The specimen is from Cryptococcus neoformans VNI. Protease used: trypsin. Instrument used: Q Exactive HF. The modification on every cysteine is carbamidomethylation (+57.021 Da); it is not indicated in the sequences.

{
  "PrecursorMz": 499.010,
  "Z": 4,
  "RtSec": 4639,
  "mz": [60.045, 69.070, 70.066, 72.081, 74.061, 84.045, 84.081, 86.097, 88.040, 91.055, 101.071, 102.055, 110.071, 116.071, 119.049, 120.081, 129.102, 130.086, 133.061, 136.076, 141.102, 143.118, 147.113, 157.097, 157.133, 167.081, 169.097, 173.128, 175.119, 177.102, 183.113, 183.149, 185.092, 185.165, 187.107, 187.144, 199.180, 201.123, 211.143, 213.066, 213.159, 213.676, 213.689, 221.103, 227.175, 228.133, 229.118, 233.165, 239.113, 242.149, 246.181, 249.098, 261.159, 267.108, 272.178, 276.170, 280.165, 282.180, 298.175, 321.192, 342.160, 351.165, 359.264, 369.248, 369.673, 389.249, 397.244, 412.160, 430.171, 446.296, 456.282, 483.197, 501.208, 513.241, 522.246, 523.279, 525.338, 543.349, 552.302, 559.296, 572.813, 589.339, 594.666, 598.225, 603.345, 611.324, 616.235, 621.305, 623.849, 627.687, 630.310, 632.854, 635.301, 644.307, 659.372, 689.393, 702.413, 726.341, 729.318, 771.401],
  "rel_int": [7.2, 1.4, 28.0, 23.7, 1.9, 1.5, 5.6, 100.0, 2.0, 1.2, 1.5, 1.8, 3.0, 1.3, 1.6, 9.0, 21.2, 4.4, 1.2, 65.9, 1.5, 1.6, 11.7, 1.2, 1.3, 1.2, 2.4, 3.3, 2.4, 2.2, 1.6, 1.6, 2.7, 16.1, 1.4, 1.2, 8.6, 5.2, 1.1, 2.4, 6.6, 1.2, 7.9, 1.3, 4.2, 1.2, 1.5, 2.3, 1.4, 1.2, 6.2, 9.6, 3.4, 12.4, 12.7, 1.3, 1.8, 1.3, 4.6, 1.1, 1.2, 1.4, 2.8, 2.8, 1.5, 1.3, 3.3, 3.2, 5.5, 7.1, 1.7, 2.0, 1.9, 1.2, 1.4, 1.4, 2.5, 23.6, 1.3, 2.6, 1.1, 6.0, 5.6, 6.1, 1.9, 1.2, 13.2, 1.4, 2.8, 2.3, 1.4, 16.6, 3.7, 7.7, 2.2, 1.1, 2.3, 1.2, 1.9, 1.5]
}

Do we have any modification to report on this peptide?
No, none.

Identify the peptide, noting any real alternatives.
EHYADLSARPFYPSLVK (99%)

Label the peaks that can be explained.
86.097 immonium L/I, 136.076 immonium Y, 70.066 immonium P, 72.081 immonium V, 543.349 y5, 129.102 y1-H2O, 632.854 y11^2, 185.165 int(LV-CO), 616.235 b5, 272.178 y5^2, 267.108 b2, 147.113 y1, 249.098 b2-H2O, 120.081 immonium F, 644.307 b11^2, 60.045 immonium S, 446.296 y4, 213.159 int(LV), 246.181 y2, 598.225 b5-H2O, 589.339 y10^2, 84.081 immonium K-NH3, 430.171 b3, 201.123 int(LS), 298.175 int(PSL), 130.086 y1-NH3, 635.301 b11-H2O^2, 173.128 int(LS-CO), 397.244 int(PSLV), 412.160 b3-H2O, 110.071 immonium H, 623.849 y11-H2O^2, 359.264 y3, 185.092 int(PS), 525.338 y5-H2O, 483.197 b4-H2O, 88.040 immonium D, 74.061 y1^2, 729.318 b6, 501.208 b4, 280.165 int(PSL-H2O), 102.055 a1, 183.113 int(LS-H2O), 84.045 immonium E-H2O, 229.118 int(DL), 522.246 b9^2, 239.113 a2, 157.097 int(PS-CO), 167.081 int(PS-H2O), 513.241 b9-H2O^2, 689.393 y12^2

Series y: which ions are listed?
y1, y2, y3, y4, y5, y10, y11 and y12.

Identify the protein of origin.
Nucleoside diphosphate kinase (CNAG_04577, J9W0Q9), residues 118 to 134.